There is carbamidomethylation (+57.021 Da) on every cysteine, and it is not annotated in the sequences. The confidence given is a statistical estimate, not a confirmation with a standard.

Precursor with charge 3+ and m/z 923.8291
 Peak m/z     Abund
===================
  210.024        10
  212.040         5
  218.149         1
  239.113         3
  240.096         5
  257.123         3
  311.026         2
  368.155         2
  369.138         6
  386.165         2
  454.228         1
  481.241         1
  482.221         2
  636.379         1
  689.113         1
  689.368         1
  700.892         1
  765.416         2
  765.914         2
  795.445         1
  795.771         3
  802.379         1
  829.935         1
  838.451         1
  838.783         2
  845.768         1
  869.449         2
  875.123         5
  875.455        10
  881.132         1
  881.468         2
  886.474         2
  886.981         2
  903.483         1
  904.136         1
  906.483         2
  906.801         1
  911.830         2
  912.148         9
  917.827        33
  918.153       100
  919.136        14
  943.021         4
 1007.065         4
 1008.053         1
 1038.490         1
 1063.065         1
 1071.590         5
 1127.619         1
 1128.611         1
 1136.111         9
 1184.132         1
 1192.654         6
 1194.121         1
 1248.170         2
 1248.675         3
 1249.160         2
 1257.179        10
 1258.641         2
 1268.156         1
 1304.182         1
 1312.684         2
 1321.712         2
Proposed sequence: QQEIEEKLIEEETARRVEELVAK (firm, 99%)
Modified residues: none | Elemental formula: C118H201N33O43 | Precursor error: +3.6 ppm | Precursor neutral mass: 2768.465 Da
Ion assignments: 218.15 -> y2 +AK, 636.38 -> y11 2+, 700.89 -> y12 2+ +E, 765.42 -> y13 2+ +E, 829.94 -> y14 2+ +E, 886.47 -> y15 2+ +I, 943.02 -> y16 2+ +L, 1007.07 -> y17 2+ +K, 1071.59 -> y18 2+ +E, 1136.11 -> y19 2+ +E, 1192.65 -> y20 2+ +I, 1257.18 -> y21 2+ +E, 838.45 -> y21 3+, 881.13 -> y22 3+ +Q, 257.12 -> b2 +QQ, 386.17 -> b3 +E, 1063.07 -> y18-NH3 2+, 1184.13 -> y20-NH3 2+, 1248.17 -> y21-H2O 2+, 1248.68 -> y21-NH3 2+, 1312.68 -> y22-NH3 2+, 239.11 -> b2-H2O, 240.10 -> b2-NH3, 368.16 -> b3-H2O, 369.14 -> b3-NH3, 481.24 -> b4-H2O, 482.22 -> b4-NH3, 1268.16 -> b21-NH3 2+, 917.83 -> p-H2O 3+, 918.15 -> p-NH3 3+, 765.91 -> y13 2+ 13C, 838.78 -> y21 3+ 13C, 881.47 -> y22 3+ 13C, 886.98 -> y15 2+ 13C

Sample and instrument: The study's record names Homo sapiens and Mus musculus. Protein digestion was performed with trypsin. For these measurements the instrument was Q Exactive.